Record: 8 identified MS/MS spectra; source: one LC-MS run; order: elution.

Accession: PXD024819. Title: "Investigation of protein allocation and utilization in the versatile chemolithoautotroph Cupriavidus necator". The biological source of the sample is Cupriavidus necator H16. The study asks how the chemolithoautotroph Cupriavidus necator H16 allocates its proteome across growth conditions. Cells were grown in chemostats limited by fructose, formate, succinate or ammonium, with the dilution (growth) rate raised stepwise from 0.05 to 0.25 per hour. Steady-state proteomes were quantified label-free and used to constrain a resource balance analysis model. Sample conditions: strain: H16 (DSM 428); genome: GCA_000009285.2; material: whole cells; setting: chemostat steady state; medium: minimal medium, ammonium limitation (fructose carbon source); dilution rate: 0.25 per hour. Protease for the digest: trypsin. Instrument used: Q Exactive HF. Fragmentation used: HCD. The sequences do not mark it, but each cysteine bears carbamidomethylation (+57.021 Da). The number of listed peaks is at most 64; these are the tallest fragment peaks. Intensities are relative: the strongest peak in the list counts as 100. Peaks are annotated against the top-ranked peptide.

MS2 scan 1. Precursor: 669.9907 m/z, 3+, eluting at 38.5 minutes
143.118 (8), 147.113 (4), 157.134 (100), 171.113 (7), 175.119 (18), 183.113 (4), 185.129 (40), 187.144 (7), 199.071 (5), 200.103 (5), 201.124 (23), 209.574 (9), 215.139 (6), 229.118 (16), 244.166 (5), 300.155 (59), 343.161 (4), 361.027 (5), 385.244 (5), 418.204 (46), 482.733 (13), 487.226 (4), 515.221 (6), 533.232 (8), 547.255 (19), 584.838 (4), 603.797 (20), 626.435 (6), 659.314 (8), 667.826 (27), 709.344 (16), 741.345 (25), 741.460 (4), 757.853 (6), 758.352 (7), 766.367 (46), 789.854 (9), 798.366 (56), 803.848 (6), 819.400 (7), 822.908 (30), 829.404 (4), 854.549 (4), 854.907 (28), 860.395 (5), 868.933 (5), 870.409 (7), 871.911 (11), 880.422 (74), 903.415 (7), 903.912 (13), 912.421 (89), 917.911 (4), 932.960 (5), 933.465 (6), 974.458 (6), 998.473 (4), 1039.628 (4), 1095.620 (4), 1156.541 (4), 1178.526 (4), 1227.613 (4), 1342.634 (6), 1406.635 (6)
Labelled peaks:
mz,ion
157.134,a2
912.421,y14(2+)
880.422,y14-CH4SO(2+)
300.155,b3
798.366,y12(2+)
766.367,y12-CH4SO(2+)
418.204,y3
185.129,b2
822.908,y13-CH4SO(2+)
854.907,y13(2+)
667.826,y10(2+)
741.345,y11(2+)
201.124,internal LD-CO
603.797,y9(2+)
547.255,y8(2+)
175.119,y1
709.344,y11-CH4SO(2+)
229.118,internal LD
482.733,y7(2+)
903.912,y14-NH3(2+)
789.854,y12-NH3(2+)
659.314,y10-NH3(2+)
533.232,y4
903.415,y14-H2O(2+)
515.221,y4-H2O
343.161,internal DLN
Candidate peptides: {"ALDLNM[Oxidation]QLEFQRN[Deamidated]NER": "fairly confident, 95%"}

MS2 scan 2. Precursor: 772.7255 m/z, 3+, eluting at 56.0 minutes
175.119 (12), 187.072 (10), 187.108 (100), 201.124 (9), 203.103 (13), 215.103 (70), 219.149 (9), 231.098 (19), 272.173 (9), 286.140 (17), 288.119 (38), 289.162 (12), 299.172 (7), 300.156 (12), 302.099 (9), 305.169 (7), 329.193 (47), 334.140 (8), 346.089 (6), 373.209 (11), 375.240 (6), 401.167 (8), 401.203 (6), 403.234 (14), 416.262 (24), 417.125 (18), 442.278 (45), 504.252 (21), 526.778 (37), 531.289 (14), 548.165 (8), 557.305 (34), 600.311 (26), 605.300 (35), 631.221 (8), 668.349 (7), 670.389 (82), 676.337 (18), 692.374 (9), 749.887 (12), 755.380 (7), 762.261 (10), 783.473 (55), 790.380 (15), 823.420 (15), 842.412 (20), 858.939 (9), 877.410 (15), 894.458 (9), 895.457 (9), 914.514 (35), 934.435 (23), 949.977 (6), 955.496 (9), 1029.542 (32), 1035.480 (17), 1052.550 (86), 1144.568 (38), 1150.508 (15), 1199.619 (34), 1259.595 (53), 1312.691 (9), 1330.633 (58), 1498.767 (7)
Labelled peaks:
mz,ion
1052.550,y10
288.119,b3
526.778,y10(2+)
1199.619,y11
416.262,y4
842.412,y8
231.098,b2
286.140,internal N[Deamidated]GL
823.420,y15(2+)
531.289,y5
203.103,a2
749.887,y14(2+)
300.156,internal EGL
175.119,y1
373.209,a4
858.939,y16(2+)
692.374,y13(2+)
1312.691,y12
894.458,y17(2+)
955.496,y9
334.140,internal AFN[Deamidated]
299.172,internal GLQ
1498.767,y14
668.349,y6
755.380,y7
949.977,y18-NH3(2+)
401.203,b4
Candidate peptides: {"TEGLQAAFN[Deamidated]AIFPISSHN[Deamidated]GLAR": "confident, 99%"}

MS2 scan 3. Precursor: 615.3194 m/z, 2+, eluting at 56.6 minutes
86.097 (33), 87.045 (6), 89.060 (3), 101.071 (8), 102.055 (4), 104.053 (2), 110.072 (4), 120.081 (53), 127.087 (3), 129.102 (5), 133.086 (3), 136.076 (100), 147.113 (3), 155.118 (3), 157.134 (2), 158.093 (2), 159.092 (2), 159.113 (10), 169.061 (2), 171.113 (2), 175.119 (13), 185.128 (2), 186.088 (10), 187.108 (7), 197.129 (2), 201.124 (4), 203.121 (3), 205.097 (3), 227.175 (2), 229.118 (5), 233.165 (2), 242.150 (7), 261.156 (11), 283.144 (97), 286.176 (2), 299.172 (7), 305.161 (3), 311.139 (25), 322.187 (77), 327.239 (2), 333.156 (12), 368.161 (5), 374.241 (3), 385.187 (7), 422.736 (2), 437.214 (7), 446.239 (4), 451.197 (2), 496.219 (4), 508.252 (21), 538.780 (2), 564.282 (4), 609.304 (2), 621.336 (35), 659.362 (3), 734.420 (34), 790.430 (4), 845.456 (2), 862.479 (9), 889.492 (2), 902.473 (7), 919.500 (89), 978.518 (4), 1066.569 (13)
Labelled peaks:
mz,ion
136.076,imm. Y
283.144,a2
919.500,y8
322.187,y2
120.081,imm. F
621.336,y5
734.420,y6
86.097,imm. L/I
311.139,b2
508.252,y4
1066.569,y9
175.119,y1
333.156,internal FGQ
186.088,internal GQ
862.479,y7
101.071,imm. Q
299.172,internal GQL
437.214,y3
242.150,internal QL
902.473,y8-NH3
368.161,b3
496.219,b4
446.239,internal FGQL
305.161,y2-NH3
205.097,internal FG
227.175,internal LL
422.736,y7-H2O(2+)
158.093,y1-NH3
157.134,internal LA-CO
845.456,y7-NH3
185.128,internal LA
609.304,b5
Candidate peptides: {"YFGQLLADFR": "confident, 99%"}

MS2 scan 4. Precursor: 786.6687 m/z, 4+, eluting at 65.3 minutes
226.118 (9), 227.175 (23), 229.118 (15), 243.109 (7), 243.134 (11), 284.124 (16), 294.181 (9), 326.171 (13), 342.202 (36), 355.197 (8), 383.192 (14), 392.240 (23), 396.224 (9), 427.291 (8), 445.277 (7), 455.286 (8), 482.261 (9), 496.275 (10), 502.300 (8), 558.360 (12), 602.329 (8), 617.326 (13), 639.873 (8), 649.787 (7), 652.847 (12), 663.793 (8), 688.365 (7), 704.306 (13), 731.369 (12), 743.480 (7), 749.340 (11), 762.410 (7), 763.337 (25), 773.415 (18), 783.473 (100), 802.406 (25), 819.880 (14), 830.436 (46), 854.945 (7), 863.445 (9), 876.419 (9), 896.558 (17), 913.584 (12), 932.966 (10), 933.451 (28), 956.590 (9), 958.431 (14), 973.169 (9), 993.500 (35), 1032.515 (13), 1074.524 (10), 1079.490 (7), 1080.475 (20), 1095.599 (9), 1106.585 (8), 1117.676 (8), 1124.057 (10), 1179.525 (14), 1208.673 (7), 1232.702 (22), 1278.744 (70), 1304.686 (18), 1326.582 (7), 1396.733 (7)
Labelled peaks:
mz,ion
830.436,y8
993.500,y9
773.415,y7
1304.686,y12
326.171,b3-H2O
617.326,y5
652.847,y12(2+)
243.134,b2
863.445,b16(2+)
482.261,b5-H2O
1106.585,y10
502.300,y4
Candidate peptides: {"ELTVGMPQTERDALLALPTLYGGVDVIDR at M+1": "fairly confident, 90%"}

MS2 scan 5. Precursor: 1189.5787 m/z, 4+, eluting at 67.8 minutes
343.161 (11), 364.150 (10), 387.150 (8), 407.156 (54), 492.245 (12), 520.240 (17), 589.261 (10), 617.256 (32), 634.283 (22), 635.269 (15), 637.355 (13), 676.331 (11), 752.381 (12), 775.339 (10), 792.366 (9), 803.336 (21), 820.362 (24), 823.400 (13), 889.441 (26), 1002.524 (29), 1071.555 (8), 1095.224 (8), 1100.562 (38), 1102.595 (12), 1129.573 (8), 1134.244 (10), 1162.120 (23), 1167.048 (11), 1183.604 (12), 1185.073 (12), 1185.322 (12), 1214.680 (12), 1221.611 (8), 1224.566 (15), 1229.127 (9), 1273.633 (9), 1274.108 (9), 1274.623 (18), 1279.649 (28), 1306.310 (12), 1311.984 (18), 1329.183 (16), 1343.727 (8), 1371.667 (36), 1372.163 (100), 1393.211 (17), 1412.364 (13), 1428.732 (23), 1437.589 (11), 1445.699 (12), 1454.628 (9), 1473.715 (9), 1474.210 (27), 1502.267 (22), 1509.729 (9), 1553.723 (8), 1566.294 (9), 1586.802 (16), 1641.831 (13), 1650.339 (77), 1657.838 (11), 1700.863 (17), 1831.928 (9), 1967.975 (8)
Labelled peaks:
mz,ion
1650.339,y28(2+)
407.156,b3
1100.562,y28(3+)
617.256,b5-NH3
1002.524,y8
1279.649,y21(2+)
889.441,y7
820.362,b6
1428.732,y24(2+)
1502.267,y25(2+)
634.283,b5
803.336,b6-NH3
1311.984,y34(3+)
520.240,b4
1393.211,y23(2+)
1700.863,y29(2+)
1329.183,y22(2+)
1641.831,y28-NH3(2+)
637.355,y5
752.381,y6
492.245,a4
1214.680,y10
343.161,internal DLN
1437.589,b12-NH3
1134.244,y29(3+)
364.150,internal DFT
1566.294,y26(2+)
1229.127,y20(2+)
1273.633,y33(3+)
1454.628,b12
792.366,a6
1343.727,y11
387.150,internal N[Deamidated]GVD
1221.611,y31(3+)
1967.975,y16-H2O
1071.555,y17(2+)
Candidate peptides: {"YQDLNWN[Deamidated]GVDFTPAQFAQVTSIDREAWQQELVLHDELFTK at M+2": "fairly confident, 90%"}

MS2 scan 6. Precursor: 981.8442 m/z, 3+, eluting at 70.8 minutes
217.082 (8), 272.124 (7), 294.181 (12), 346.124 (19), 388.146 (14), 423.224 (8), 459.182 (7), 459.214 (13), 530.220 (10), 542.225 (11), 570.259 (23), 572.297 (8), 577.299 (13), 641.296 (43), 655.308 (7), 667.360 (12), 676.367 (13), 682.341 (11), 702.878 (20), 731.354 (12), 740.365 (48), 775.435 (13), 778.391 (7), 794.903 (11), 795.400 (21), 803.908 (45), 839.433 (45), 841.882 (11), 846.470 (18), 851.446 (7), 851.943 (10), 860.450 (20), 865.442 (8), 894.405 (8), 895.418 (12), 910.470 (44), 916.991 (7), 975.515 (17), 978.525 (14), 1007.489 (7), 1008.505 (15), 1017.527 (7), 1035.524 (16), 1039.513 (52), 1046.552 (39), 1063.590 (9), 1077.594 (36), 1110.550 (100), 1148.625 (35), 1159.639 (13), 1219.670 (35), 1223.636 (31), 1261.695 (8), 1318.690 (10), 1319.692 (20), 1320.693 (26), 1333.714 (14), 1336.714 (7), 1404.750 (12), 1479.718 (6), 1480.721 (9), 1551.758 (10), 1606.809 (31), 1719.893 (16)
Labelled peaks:
mz,ion
1110.550,y10
1039.513,y9
740.365,y6
803.908,b16(2+)
839.433,y7
910.470,y8
641.296,y5
1046.552,y10-CH4SO
1077.594,b10
1148.625,b11
1219.670,b12
1606.809,b16
1223.636,y11
1320.693,y12-NH3 isotope
570.259,y4
795.400,b16-NH3(2+)
1319.692,y12-NH3
860.450,b17(2+)
702.878,b14(2+)
346.124,b3
846.470,y8-CH4SO
975.515,parent-H2O(3+)
1719.893,b17
978.525,b9
388.146,internal NASD
1333.714,b13
1159.639,y11-CH4SO
577.299,y5-CH4SO
676.367,y6-CH4SO
775.435,y7-CH4SO
294.181,y2
667.360,b13(2+)
1404.750,b14
794.903,b16-H2O(2+)
851.943,b17-NH3(2+)
217.082,b2
423.224,y3
572.297,b5
865.442,b8
916.991,b18(2+)
851.446,b17-H2O(2+)
1336.714,y12
272.124,internal AEA
Candidate peptides: {"TDEILGVHIVAANASDLIAEAVVAM[Oxidation]EFK at M+1": "confident, 99%"}

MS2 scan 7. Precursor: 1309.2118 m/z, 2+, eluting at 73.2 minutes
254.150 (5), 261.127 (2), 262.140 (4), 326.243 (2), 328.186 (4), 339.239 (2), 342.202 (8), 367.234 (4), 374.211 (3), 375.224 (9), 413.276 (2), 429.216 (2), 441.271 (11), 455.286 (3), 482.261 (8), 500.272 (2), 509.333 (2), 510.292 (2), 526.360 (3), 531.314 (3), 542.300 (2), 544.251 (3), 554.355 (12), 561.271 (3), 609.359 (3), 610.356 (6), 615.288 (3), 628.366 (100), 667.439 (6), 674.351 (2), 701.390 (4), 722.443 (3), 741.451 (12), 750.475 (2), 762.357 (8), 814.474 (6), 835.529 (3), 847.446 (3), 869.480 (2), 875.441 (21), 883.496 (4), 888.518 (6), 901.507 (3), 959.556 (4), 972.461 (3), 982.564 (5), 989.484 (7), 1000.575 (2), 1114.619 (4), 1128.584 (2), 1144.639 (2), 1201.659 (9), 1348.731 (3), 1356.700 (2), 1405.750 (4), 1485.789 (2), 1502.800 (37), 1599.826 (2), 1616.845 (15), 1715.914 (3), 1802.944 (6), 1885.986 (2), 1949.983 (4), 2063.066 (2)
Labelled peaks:
mz,ion
628.366,y6
1502.800,y15
1616.845,y16
741.451,y7
554.355,b5
441.271,b4
1201.659,y12
375.224,y3
482.261,internal PGVLD
342.202,b3
667.439,b6
1802.944,y18
610.356,y6-H2O
888.518,y8
814.474,b7
982.564,b9-H2O
254.150,internal PGV
1405.750,y14
959.556,y9
262.140,y2
1114.619,b10
883.496,b8-H2O
328.186,internal DLV
367.234,internal IPGV
1949.983,y19
901.507,b8
531.314,y5
544.251,internal PGFGGQ
1348.731,y13
374.211,internal LLM[Oxidation]
1715.914,y17
526.360,a5
413.276,a4
1144.639,y11
1000.575,b9
326.243,internal LVL
750.475,b7-CH4SO
2063.066,y20
1885.986,y19-CH4SO
261.127,internal LM[Oxidation]
1599.826,y16-NH3
Candidate peptides: {"LDLVLLM[Oxidation]SVNPGFGGQAFIPGVLDK at M+1": "confident, 99%"}

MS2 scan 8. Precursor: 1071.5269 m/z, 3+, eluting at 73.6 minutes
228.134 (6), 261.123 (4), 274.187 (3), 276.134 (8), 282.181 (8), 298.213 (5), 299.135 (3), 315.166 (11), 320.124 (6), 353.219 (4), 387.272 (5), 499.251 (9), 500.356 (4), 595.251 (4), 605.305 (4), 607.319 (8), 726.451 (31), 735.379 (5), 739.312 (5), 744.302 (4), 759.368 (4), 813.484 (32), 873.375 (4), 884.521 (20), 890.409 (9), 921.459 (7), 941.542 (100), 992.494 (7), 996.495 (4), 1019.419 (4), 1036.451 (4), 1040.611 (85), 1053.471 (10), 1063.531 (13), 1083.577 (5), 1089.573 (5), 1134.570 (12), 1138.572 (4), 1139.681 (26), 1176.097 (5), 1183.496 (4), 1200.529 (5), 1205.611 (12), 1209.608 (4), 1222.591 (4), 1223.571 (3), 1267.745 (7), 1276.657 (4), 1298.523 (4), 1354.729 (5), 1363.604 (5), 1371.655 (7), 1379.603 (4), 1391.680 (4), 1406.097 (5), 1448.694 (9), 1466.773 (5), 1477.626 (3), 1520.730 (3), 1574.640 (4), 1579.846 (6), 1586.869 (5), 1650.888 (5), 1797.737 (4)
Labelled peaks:
mz,ion
941.542,y9
1040.611,y10
813.484,y7
726.451,y6
1139.681,y11
884.521,y8
315.166,b3
1053.471,b9
890.409,b8
499.251,b5
1448.694,y25(2+)
276.134,internal FQ
1267.745,y12
320.124,internal FGD
228.134,internal LN
1200.529,b10
1363.604,b11
1586.869,y15
387.272,y3
739.312,internal PSPYMY
500.356,y4
1036.451,b9-NH3
873.375,b8-NH3
261.123,internal PY
759.368,b7
299.135,internal NPS
274.187,y2
Candidate peptides: {"SLNPSPYMYFYNFGDFQVVGASPEILVR at M+2": "confident, 99%"}